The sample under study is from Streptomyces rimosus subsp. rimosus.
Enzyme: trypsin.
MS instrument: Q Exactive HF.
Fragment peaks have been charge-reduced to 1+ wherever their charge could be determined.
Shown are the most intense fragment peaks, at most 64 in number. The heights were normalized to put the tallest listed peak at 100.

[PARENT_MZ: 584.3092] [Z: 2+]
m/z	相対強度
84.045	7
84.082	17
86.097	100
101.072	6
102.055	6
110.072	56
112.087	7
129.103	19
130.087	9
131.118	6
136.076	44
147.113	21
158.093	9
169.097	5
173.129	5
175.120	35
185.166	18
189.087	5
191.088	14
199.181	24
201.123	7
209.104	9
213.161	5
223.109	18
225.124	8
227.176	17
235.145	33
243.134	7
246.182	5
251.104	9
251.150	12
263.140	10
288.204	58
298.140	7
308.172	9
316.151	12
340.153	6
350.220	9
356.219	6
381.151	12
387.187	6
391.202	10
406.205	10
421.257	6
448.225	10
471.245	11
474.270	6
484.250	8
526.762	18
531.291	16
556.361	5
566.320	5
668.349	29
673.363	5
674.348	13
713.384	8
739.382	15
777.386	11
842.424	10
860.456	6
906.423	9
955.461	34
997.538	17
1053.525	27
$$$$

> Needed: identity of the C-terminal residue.
That is arginine (R).

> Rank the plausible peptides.
ISDLAHGADIR (prob. 99%)

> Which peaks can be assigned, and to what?
imm(L/I) 86.097, y2 288.204, imm(H) 110.072, y1 175.120, y6 668.349, y5 531.291, y7 739.382, HGAD internal 381.151, b3 316.151, y1-NH3 158.093, y9^2 484.250, b2 201.123, b3-H2O 298.140, imm(R-NH3) 112.087, y4 474.270, SDLA internal 387.187, a2 173.129

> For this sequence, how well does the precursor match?
With a calculated m/z of 584.3095, the error comes to -0.5 ppm.

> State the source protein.
ABC transporter ATP-binding protein YxlF (yxlF3, A0ABY3YY30), residues 267 to 277.

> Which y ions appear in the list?
y1, y2, y4, y5, y6, y7 and y9.